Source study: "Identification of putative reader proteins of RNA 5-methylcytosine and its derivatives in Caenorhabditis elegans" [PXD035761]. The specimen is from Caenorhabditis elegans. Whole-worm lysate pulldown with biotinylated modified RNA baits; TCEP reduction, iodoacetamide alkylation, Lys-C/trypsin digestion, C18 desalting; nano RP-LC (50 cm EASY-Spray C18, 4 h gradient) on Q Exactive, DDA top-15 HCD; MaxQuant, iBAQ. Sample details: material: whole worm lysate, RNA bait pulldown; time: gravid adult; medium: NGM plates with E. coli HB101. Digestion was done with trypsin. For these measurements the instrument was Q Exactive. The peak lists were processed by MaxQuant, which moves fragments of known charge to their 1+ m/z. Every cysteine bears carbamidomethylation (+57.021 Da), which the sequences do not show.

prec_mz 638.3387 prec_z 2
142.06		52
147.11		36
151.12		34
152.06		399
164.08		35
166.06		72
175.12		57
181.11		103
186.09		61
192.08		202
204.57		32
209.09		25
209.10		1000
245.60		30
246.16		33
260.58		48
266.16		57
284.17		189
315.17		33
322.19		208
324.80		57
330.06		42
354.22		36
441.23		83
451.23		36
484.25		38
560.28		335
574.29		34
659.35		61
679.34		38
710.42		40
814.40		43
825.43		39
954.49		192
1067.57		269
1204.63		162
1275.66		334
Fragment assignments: 147.11 -> y1, 181.11 -> a2, 209.10 -> b2, 266.16 -> y2-H2O, 284.17 -> y2, 322.19 -> b3, 451.23 -> b4, 484.25 -> y4, 679.34 -> b6, 710.42 -> y6, 825.43 -> y7, 954.49 -> y8, 1067.57 -> y9, 1204.63 -> y10, 1275.66 -> precursor
First choice: AHIEDLLAEHK [near certain]
Mods: none
Calculated monoisotopic mass: 1274.6619 Da
Error: +0.7 ppm
Share of listed intensity explained: 60%
Bond coverage: 9 of 10
Source protein: Nop domain-containing protein (nol-58, O45012)
Organism: Caenorhabditis elegans
Neutral mass: 1274.663 Da
Order taken from the database: A8-E9